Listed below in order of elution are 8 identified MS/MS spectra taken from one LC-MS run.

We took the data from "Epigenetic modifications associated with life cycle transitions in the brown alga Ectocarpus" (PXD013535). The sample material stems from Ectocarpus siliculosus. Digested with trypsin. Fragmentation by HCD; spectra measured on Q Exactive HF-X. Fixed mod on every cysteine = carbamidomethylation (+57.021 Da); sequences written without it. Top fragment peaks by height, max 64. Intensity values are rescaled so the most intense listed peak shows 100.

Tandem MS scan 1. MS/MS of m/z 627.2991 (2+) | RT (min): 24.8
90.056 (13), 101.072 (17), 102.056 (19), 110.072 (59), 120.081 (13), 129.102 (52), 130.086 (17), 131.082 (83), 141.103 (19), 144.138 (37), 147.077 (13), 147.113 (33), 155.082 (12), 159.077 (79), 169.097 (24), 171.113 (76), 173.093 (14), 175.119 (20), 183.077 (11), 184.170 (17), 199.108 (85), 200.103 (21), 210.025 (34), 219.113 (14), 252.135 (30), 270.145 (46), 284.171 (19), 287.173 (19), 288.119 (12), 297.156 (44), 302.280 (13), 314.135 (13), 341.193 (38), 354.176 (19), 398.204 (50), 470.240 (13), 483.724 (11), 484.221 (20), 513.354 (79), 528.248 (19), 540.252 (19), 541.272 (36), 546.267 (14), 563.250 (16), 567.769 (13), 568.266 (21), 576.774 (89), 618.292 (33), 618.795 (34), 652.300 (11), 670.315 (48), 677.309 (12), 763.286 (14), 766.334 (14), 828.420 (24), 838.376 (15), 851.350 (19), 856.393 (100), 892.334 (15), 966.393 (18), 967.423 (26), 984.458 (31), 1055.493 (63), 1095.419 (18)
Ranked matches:
1) TPAQWEAEGHK [99%]
Mass error: -0.0 ppm | Species: Ectocarpus siliculosus | Observed mass: 1252.584 Da
Assigned peaks:
90.056 13 none
101.072 17 imm Q
102.056 19 imm E
110.072 59 imm H
120.081 13 none
129.102 52 y1-H2O
130.086 17 y1-NH3
131.082 83 none
141.103 19 PA-CO internal
144.138 37 none
147.077 13 none
147.113 33 y1
155.082 12 none
159.077 79 none
169.097 24 PA internal
171.113 76 a2
173.093 14 none
175.119 20 none
183.077 11 none
184.170 17 none
199.108 85 b2
200.103 21 AQ internal
210.025 34 none
219.113 14 none
252.135 30 b3-H2O
270.145 46 b3
284.171 19 y2
287.173 19 none
288.119 12 none
297.156 44 PAQ internal
302.280 13 none
314.135 13 none
341.193 38 y3
354.176 19 none
398.204 50 b4
470.240 13 y4
483.724 11 y8-H2O^2
484.221 20 y8-NH3^2
513.354 79 none
528.248 19 y9^2
540.252 19 none
541.272 36 y5
546.267 14 none
563.250 16 none
567.769 13 y10-H2O^2
568.266 21 y10-NH3^2
576.774 89 y10^2
618.292 33 p-H2O^2
618.795 34 p-H2O^2 isotope
652.300 11 y6-H2O
670.315 48 y6
677.309 12 none
763.286 14 none
766.334 14 none
828.420 24 none
838.376 15 y7-H2O
851.350 19 none
856.393 100 y7
892.334 15 none
966.393 18 none
967.423 26 y8-NH3
984.458 31 y8
1055.493 63 y9
1095.419 18 none

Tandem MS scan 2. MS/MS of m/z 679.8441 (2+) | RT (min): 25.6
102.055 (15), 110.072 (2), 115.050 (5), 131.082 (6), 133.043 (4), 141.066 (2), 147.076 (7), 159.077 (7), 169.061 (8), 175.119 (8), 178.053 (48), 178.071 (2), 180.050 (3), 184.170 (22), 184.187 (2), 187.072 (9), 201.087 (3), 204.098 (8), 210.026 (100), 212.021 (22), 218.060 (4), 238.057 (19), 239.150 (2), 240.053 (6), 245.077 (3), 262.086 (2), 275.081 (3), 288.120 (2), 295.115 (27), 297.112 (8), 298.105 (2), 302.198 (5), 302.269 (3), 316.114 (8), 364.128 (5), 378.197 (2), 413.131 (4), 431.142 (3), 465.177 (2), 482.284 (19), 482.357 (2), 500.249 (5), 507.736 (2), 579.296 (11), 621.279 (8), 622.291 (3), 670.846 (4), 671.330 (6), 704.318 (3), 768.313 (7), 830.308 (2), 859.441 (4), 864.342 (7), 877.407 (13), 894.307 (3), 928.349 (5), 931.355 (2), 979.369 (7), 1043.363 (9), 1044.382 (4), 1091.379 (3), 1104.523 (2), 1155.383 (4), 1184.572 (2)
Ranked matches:
1) VREDYVDHAVR [90%]
Mass error: -0.2 ppm | Species: Ectocarpus siliculosus | Observed mass: 1357.674 Da
Assigned peaks:
102.055 15 imm E
110.072 2 imm H
115.050 5 none
131.082 6 none
133.043 4 none
141.066 2 none
147.076 7 none
159.077 7 none
169.061 8 none
175.119 8 y1
178.053 48 none
178.071 2 none
180.050 3 none
184.170 22 none
184.187 2 none
187.072 9 none
201.087 3 none
204.098 8 none
210.026 100 none
212.021 22 none
218.060 4 none
238.057 19 none
239.150 2 b2-NH3
240.053 6 none
245.077 3 none
262.086 2 none
275.081 3 none
288.120 2 none
295.115 27 none
297.112 8 none
298.105 2 none
302.198 5 none
302.269 3 none
316.114 8 none
364.128 5 none
378.197 2 none
413.131 4 none
431.142 3 none
465.177 2 none
482.284 19 y4
482.357 2 none
500.249 5 b4
507.736 2 b8^2
579.296 11 y5-H2O
621.279 8 none
622.291 3 none
670.846 4 p-H2O^2
671.330 6 p-NH3^2
704.318 3 none
768.313 7 none
830.308 2 none
859.441 4 y7
864.342 7 none
877.407 13 b7
894.307 3 none
928.349 5 none
931.355 2 none
979.369 7 none
1043.363 9 none
1044.382 4 none
1091.379 3 none
1104.523 2 none
1155.383 4 none
1184.572 2 b10

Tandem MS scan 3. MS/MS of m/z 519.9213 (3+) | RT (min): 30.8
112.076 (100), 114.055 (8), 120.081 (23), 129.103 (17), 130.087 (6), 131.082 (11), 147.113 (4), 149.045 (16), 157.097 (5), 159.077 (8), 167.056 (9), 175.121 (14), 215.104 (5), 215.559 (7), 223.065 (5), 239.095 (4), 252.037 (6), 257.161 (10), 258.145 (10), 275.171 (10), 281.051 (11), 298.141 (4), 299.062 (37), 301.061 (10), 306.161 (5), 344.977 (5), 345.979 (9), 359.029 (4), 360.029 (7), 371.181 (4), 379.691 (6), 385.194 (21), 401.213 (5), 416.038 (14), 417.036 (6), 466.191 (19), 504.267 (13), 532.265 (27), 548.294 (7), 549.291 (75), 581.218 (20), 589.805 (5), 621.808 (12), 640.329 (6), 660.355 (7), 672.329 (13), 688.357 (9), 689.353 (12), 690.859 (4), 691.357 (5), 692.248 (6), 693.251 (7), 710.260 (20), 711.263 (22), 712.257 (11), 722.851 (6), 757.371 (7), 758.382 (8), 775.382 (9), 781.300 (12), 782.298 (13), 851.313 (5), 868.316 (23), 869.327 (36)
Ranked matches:
1) [Acetyl]-ATTM[Oxidation]ARPPFHDQK [90%]
Mass error: +1.0 ppm | Species: Ectocarpus siliculosus | Observed mass: 1556.742 Da
Assigned peaks:
112.076 100 none
114.055 8 b1
120.081 23 imm F
129.103 17 y1-H2O
130.087 6 y1-NH3
131.082 11 none
147.113 4 y1
149.045 16 none
157.097 5 none
159.077 8 none
167.056 9 none
175.121 14 none
215.104 5 b2
215.559 7 none
223.065 5 none
239.095 4 none
252.037 6 none
257.161 10 y2-H2O
258.145 10 y2-NH3
275.171 10 y2
281.051 11 none
298.141 4 b3-H2O
299.062 37 none
301.061 10 none
306.161 5 none
344.977 5 none
345.979 9 none
359.029 4 none
360.029 7 none
371.181 4 none
379.691 6 none
385.194 21 none
401.213 5 none
416.038 14 none
417.036 6 none
466.191 19 none
504.267 13 none
532.265 27 none
548.294 7 y9^2
549.291 75 none
581.218 20 none
589.805 5 y10-CH4SO^2
621.808 12 y10^2
640.329 6 y11-CH4SO^2
660.355 7 none
672.329 13 y11^2
688.357 9 none
689.353 12 none
690.859 4 y12-CH4SO^2
691.357 5 y12-CH4SO^2 isotope
692.248 6 none
693.251 7 none
710.260 20 none
711.263 22 none
712.257 11 none
722.851 6 y12^2
757.371 7 none
758.382 8 none
775.382 9 none
781.300 12 none
782.298 13 none
851.313 5 none
868.316 23 none
869.327 36 none

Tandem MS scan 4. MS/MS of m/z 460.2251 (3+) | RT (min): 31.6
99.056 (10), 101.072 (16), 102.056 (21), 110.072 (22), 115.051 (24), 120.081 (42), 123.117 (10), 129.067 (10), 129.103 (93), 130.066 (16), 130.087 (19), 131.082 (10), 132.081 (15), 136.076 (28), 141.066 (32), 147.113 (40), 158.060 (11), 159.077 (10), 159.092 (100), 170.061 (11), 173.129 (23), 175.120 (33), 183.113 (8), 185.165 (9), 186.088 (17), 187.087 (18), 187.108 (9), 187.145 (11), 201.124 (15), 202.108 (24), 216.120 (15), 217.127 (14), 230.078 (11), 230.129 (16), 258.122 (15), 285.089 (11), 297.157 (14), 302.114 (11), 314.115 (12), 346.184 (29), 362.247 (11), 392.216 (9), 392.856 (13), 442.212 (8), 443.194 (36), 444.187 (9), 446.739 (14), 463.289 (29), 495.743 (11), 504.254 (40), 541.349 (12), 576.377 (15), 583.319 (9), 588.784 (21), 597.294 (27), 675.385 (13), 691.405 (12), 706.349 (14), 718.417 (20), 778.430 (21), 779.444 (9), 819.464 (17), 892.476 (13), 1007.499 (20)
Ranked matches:
1) GGAWDNSDLTSKK [99%]
Mass error: +0.7 ppm | Species: Ectocarpus siliculosus | Observed mass: 1377.653 Da
Assigned peaks:
99.056 10 none
101.072 16 none
102.056 21 none
110.072 22 none
115.051 24 b2
120.081 42 none
123.117 10 none
129.067 10 none
129.103 93 y1-H2O
130.066 16 none
130.087 19 y1-NH3
131.082 10 none
132.081 15 none
136.076 28 none
141.066 32 none
147.113 40 y1
158.060 11 none
159.077 10 none
159.092 100 imm W
170.061 11 none
173.129 23 none
175.120 33 none
183.113 8 none
185.165 9 none
186.088 17 b3
187.087 18 none
187.108 9 none
187.145 11 none
201.124 15 none
202.108 24 none
216.120 15 none
217.127 14 none
230.078 11 none
230.129 16 none
258.122 15 none
285.089 11 none
297.157 14 none
302.114 11 none
314.115 12 none
346.184 29 none
362.247 11 y3
392.216 9 none
392.856 13 none
442.212 8 none
443.194 36 none
444.187 9 none
446.739 14 y8^2
463.289 29 y4
495.743 11 y9-NH3^2
504.254 40 y9^2
541.349 12 none
576.377 15 y5
583.319 9 none
588.784 21 y10-NH3^2
597.294 27 y10^2
675.385 13 none
691.405 12 y6
706.349 14 none
718.417 20 none
778.430 21 y7
779.444 9 none
819.464 17 none
892.476 13 y8
1007.499 20 y9

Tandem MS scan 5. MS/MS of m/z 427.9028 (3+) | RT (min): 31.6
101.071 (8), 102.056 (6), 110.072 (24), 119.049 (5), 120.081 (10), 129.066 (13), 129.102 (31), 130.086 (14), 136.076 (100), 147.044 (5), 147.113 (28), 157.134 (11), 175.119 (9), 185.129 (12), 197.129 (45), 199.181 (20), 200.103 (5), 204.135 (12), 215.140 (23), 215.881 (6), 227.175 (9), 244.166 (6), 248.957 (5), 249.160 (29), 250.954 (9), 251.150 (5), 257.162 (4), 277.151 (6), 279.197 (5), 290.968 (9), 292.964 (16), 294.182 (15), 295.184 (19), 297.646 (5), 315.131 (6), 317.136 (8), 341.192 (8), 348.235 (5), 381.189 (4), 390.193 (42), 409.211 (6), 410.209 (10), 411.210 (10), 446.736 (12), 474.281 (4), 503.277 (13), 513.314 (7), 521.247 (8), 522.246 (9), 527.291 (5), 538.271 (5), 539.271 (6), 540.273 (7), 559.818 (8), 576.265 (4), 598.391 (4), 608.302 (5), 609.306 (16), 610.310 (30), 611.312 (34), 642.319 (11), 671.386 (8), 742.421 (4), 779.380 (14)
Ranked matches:
1) YLLIHDSVHGK [99%]
Mass error: -0.9 ppm | Species: Ectocarpus siliculosus | Observed mass: 1280.687 Da
Assigned peaks:
101.071 8 none
102.056 6 none
110.072 24 imm H
119.049 5 none
120.081 10 none
129.066 13 none
129.102 31 y1-H2O
130.086 14 y1-NH3
136.076 100 imm Y
147.044 5 none
147.113 28 y1
157.134 11 none
175.119 9 none
185.129 12 none
197.129 45 none
199.181 20 none
200.103 5 none
204.135 12 y2
215.140 23 none
215.881 6 none
227.175 9 none
244.166 6 none
248.957 5 none
249.160 29 a2
250.954 9 none
251.150 5 none
257.162 4 none
277.151 6 b2
279.197 5 none
290.968 9 none
292.964 16 none
294.182 15 none
295.184 19 none
297.646 5 none
315.131 6 none
317.136 8 none
341.192 8 y3
348.235 5 none
381.189 4 y7-H2O^2
390.193 42 y7^2
409.211 6 none
410.209 10 none
411.210 10 none
446.736 12 y8^2
474.281 4 none
503.277 13 y9^2
513.314 7 none
521.247 8 none
522.246 9 none
527.291 5 y5
538.271 5 none
539.271 6 none
540.273 7 none
559.818 8 y10^2
576.265 4 none
598.391 4 none
608.302 5 none
609.306 16 none
610.310 30 none
611.312 34 none
642.319 11 y6
671.386 8 none
742.421 4 none
779.380 14 y7

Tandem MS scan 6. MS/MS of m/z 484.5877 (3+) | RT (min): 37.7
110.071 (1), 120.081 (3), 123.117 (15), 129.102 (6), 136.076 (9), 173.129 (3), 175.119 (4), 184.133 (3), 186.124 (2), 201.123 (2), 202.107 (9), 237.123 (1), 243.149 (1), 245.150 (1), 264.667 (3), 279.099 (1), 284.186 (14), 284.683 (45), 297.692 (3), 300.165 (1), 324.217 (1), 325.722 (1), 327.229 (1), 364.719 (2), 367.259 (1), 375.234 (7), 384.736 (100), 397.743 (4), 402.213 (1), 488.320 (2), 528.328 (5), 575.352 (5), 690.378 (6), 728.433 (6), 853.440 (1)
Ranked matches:
1) GKNPTTYDSLSIR [90%]
Mass error: -0.2 ppm | Species: Ectocarpus siliculosus | Observed mass: 1450.741 Da
Assigned peaks:
110.071 1 none
120.081 3 none
123.117 15 none
129.102 6 none
136.076 9 imm Y
173.129 3 none
175.119 4 y1
184.133 3 none
186.124 2 b2
201.123 2 none
202.107 9 none
237.123 1 none
243.149 1 none
245.150 1 none
264.667 3 none
279.099 1 none
284.186 14 none
284.683 45 none
297.692 3 none
300.165 1 b3
324.217 1 none
325.722 1 none
327.229 1 none
364.719 2 none
367.259 1 none
375.234 7 y3
384.736 100 none
397.743 4 none
402.213 1 none
488.320 2 y4
528.328 5 none
575.352 5 y5
690.378 6 y6
728.433 6 none
853.440 1 y7

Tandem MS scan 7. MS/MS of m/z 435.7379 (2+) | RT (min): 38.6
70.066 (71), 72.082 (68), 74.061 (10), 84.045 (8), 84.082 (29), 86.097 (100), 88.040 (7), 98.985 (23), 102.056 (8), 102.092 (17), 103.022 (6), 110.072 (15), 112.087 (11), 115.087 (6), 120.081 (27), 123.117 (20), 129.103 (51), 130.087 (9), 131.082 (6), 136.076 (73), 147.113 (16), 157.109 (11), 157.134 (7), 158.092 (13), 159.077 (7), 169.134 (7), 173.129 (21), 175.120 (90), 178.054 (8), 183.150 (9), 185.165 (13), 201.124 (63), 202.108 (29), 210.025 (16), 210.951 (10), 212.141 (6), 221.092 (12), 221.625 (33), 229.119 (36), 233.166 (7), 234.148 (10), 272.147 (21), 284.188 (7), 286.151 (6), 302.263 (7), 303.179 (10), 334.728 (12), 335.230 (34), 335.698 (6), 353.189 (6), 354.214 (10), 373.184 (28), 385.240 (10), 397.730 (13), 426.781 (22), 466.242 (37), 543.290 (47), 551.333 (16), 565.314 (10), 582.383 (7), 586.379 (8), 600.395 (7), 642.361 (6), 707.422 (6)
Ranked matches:
1) DIVPEAAR [85%]
Mass error: +0.6 ppm | Species: Ectocarpus siliculosus | Observed mass: 869.461 Da
Assigned peaks:
70.066 71 imm P
72.082 68 imm V
74.061 10 none
84.045 8 imm E-H2O
84.082 29 none
86.097 100 imm L/I
88.040 7 a1
98.985 23 none
102.056 8 imm E
102.092 17 none
103.022 6 none
110.072 15 none
112.087 11 imm R-NH3
115.087 6 none
120.081 27 none
123.117 20 none
129.103 51 none
130.087 9 none
131.082 6 none
136.076 73 none
147.113 16 none
157.109 11 y1-H2O
157.134 7 none
158.092 13 y1-NH3
159.077 7 none
169.134 7 none
173.129 21 none
175.120 90 y1
178.054 8 none
183.150 9 none
185.165 13 none
201.124 63 a2
202.108 29 none
210.025 16 none
210.951 10 none
212.141 6 none
221.092 12 none
221.625 33 none
229.119 36 b2
233.166 7 none
234.148 10 none
272.147 21 y5^2
284.188 7 none
286.151 6 none
302.263 7 none
303.179 10 none
334.728 12 none
335.230 34 none
335.698 6 none
353.189 6 none
354.214 10 none
373.184 28 none
385.240 10 none
397.730 13 none
426.781 22 none
466.242 37 none
543.290 47 y5
551.333 16 none
565.314 10 none
582.383 7 none
586.379 8 none
600.395 7 none
642.361 6 y6
707.422 6 none

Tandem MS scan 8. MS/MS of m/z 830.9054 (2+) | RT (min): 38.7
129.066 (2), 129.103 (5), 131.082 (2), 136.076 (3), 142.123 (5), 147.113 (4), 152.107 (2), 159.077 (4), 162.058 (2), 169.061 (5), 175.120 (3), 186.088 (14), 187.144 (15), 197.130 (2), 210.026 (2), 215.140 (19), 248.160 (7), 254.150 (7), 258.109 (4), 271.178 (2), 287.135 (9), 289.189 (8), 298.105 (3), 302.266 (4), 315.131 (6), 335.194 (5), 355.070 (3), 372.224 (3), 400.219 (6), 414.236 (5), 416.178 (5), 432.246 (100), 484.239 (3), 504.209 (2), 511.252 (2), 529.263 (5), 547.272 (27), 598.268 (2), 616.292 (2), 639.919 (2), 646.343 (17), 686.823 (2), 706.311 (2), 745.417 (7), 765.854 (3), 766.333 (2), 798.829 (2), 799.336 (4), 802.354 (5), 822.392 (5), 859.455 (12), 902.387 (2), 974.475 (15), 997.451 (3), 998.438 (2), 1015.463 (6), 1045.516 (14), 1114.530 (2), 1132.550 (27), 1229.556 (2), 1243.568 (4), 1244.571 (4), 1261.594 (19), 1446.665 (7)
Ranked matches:
1) LTGQESADNVVDPSTK [99%]
Mass error: +0.7 ppm | Species: Ectocarpus siliculosus | Observed mass: 1659.796 Da
Assigned peaks:
129.066 2 none
129.103 5 y1-H2O
131.082 2 TG-CO internal
136.076 3 none
142.123 5 none
147.113 4 y1
152.107 2 none
159.077 4 TG internal
162.058 2 none
169.061 5 none
175.120 3 none
186.088 14 GQ internal
187.144 15 a2
197.130 2 b2-H2O
210.026 2 none
215.140 19 b2
248.160 7 y2
254.150 7 b3-H2O
258.109 4 QE internal
271.178 2 none
287.135 9 TGQ internal
289.189 8 none
298.105 3 none
302.266 4 none
315.131 6 GQE internal
335.194 5 y3
355.070 3 none
372.224 3 a4
400.219 6 b4
414.236 5 y4-H2O
416.178 5 TGQE internal
432.246 100 y4
484.239 3 none
504.209 2 none
511.252 2 b5-H2O
529.263 5 b5
547.272 27 y5
598.268 2 none
616.292 2 b6
639.919 2 none
646.343 17 y6
686.823 2 y13-NH3^2
706.311 2 none
745.417 7 y7
765.854 3 y15-NH3^2
766.333 2 none
798.829 2 none
799.336 4 none
802.354 5 b8
822.392 5 p-NH3^2
859.455 12 y8
902.387 2 none
974.475 15 y9
997.451 3 b10-H2O
998.438 2 b10-NH3
1015.463 6 b10
1045.516 14 y10
1114.530 2 b11
1132.550 27 y11
1229.556 2 b12
1243.568 4 y12-H2O
1244.571 4 y12-NH3
1261.594 19 y12
1446.665 7 y14